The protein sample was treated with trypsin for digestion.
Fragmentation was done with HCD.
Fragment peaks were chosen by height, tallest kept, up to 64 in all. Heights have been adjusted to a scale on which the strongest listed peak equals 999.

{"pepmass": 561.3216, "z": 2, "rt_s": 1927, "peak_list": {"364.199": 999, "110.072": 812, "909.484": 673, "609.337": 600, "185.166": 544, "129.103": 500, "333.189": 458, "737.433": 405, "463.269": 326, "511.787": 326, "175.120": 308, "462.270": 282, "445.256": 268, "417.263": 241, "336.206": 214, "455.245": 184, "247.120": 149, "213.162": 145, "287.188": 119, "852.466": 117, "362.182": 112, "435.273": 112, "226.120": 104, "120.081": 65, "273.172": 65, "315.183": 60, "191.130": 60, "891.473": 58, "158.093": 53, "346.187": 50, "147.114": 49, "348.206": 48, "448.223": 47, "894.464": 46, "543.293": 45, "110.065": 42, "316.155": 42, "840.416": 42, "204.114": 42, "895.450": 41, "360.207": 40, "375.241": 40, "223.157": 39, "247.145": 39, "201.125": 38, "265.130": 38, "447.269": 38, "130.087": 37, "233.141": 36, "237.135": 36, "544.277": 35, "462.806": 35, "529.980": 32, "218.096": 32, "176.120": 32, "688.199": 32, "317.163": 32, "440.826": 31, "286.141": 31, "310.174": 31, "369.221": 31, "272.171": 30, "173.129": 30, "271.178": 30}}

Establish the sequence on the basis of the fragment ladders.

The precursor appears at m/z 561.3216 with charge 2+; its neutral mass is 1120.629 Da.

The y series is read from the C-terminus and starts from water plus a proton (19.018):
y1 175.120: +156.102 = R
y3 375.241: +200.121 = perhaps L/I + S, or T + V (order unknown)
y4 462.270: +87.029 = S
y5 609.337: +147.067 = F
y6 737.433: +128.096 = K
y7 852.466: +115.033 = D
y8 909.484: +57.018 = G
Between the last y ion and the whole peptide (MH+): 212.15 = perhaps L/I + V (order unknown)

These steps get as far as <212.15>GDKFS<200.121>R, leaving the gaps open.

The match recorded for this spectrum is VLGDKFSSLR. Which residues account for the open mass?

212.15: VL, 212.152 by calculation
200.121: SL, 200.116 by calculation
The whole peptide comes to 1120.624 Da, against 1120.629 measured.

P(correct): 99%
Fragment ions:
* 120.08 = immonium F
* 158.09 = y1-17
* 173.13 = int. SL-28
* 175.12 = y1
* 185.17 = a2
* 201.13 = int. SL
* 213.16 = b2
* 271.18 = y2-17
* 286.14 = int. LGD
* 369.22 = y6^2
* 375.24 = y3
* 448.22 = int. GDKF
* 455.25 = y8^2
* 462.27 = y4
* 511.79 = y9^2
* 609.34 = y5
* 737.43 = y6
* 852.47 = y7
* 891.47 = y8-18
* 909.48 = y8